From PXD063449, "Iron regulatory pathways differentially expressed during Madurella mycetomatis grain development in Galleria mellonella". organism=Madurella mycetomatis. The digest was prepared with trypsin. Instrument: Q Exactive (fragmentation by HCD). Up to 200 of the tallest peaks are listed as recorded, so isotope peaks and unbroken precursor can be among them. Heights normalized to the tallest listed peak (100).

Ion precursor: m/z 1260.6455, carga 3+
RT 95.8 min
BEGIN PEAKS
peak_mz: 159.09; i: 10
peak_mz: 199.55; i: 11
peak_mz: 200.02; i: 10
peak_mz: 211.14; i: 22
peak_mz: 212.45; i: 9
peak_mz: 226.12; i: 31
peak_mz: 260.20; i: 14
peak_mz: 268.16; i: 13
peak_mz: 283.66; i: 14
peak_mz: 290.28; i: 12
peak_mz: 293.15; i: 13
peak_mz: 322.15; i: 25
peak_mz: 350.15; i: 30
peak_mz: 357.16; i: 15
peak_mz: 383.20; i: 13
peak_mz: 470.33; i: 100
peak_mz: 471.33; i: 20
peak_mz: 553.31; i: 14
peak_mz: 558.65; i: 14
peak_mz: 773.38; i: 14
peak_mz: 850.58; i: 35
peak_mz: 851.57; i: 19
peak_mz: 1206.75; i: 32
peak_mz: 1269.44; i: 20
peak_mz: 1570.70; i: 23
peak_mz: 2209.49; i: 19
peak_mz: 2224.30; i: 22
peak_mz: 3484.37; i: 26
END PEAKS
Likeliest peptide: YWFSEGGPLRAPEEGGADVVIIDDPQMPGLIPLIK [0.60]
Observed mass: 3778.915 Da
Peaks accounted for:
159.09,imm. W
211.14,int. PL
226.12,int. PQ
260.20,y2
268.16,int. GPL
322.15,a2
350.15,b2
470.33,y4
471.33,y4 isotope
850.58,y8